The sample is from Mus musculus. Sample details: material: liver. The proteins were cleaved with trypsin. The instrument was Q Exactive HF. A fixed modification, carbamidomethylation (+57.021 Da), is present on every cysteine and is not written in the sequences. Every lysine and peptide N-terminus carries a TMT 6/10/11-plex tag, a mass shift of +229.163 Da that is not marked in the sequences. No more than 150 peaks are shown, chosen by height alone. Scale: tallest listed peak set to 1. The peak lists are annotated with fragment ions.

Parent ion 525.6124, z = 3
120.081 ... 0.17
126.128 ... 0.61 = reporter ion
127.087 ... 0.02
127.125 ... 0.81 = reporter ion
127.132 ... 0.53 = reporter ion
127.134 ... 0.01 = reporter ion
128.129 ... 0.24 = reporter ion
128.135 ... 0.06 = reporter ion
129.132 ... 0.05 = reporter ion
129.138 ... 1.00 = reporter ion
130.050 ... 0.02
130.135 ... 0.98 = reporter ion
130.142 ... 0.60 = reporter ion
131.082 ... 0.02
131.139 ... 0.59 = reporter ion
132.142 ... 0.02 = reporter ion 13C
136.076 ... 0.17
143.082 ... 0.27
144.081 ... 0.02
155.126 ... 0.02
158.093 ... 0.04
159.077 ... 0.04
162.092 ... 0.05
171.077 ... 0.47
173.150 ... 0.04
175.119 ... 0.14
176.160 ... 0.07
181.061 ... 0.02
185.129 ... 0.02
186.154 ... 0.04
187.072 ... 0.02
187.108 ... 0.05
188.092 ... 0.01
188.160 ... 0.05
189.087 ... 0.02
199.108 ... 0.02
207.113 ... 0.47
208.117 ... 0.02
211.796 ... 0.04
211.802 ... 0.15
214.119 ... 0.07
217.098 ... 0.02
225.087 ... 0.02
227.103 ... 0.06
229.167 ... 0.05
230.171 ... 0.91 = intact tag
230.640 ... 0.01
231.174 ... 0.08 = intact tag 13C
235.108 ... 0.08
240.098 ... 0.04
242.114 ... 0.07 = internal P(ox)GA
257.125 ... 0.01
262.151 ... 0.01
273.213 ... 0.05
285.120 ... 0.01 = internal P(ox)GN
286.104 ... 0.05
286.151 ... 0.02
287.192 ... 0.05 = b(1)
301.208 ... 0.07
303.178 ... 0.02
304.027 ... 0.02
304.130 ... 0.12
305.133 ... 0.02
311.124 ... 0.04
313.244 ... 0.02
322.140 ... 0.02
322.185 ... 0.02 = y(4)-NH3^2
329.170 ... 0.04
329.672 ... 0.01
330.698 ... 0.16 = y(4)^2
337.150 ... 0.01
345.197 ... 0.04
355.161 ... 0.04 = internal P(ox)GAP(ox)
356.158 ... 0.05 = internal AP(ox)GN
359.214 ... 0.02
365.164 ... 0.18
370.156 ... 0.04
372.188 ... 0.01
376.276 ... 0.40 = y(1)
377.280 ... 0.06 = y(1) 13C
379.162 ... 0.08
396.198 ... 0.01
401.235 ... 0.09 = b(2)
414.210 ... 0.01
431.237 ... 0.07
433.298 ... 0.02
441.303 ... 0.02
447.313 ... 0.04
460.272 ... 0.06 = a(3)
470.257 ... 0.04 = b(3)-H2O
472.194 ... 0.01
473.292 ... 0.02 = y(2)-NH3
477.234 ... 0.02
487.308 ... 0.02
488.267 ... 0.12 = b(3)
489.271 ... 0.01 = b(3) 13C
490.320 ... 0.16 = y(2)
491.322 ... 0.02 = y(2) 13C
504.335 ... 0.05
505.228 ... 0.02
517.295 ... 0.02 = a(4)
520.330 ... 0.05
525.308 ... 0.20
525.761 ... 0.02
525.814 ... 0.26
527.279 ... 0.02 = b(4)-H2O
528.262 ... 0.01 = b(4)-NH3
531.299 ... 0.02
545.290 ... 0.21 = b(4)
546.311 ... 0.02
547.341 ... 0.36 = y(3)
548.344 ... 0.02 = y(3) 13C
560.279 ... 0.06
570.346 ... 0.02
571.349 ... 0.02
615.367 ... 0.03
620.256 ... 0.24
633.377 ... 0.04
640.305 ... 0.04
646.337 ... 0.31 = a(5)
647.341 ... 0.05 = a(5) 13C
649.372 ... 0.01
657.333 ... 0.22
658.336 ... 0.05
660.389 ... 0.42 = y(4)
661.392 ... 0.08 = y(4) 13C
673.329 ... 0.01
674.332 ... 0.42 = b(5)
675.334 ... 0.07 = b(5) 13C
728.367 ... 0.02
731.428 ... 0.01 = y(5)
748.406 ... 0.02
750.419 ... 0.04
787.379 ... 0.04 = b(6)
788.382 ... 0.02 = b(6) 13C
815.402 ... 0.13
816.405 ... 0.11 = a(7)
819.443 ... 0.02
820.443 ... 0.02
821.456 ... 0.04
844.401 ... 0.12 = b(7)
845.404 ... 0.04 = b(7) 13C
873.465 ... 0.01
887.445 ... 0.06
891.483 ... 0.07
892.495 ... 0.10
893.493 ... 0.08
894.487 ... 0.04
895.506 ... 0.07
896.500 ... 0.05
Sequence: GNSGEP(ox)GAP(ox)GNK
How sure: strong, 90%
Mods: oxidation on P6 and oxidation on P9; Formula: C59[13C]8H109N17[15N]2O24; Error: +3.3 ppm; Share of listed intensity explained: 63%; Backbone bonds with an ion: 11 of 11; Source protein: Collagen alpha-1(I) chain (Col1a1, P11087); Taxon: Mus musculus; Residues whose order the peaks leave open: none